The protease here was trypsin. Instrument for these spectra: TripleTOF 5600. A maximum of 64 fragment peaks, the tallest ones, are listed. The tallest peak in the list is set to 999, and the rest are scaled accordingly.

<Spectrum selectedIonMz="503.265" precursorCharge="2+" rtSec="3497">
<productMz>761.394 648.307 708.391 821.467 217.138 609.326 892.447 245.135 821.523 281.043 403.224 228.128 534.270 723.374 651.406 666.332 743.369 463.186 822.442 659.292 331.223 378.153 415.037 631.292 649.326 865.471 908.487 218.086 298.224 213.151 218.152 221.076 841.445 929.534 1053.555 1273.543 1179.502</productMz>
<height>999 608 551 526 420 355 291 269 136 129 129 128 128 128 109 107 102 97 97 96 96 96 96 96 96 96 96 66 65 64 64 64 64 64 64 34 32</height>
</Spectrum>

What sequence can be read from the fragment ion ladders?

The neutral mass calculated from the precursor m/z 503.265 and charge 2+ is 1004.515 Da.

From a start of water plus a proton (19.018), the y ions read from the C-terminal end:
y 403.224: +384.206 = an unresolved gap
y 534.270: +131.046 = M
y 648.307: +114.037 = N
y 761.394: +113.087 = L/I
y 892.447: +131.053 = M
Spacing between the final y ion and MH+: 113.08 = L/I

From these steps alone: LMLNM[gap 384.206]. L is written for L/I.

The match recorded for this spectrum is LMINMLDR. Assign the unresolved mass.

384.206 Da is LDR, whose residues add up to 384.212.
Its calculated mass is 1004.515 Da, and the precursor gives 1004.515.

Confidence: almost certain
Peak assignments: 403.22: y3; 534.27: y4; 648.31: y5; 761.39: y6; 892.45: y7; 245.14: b2; 631.29: y5-NH3; 217.14: a2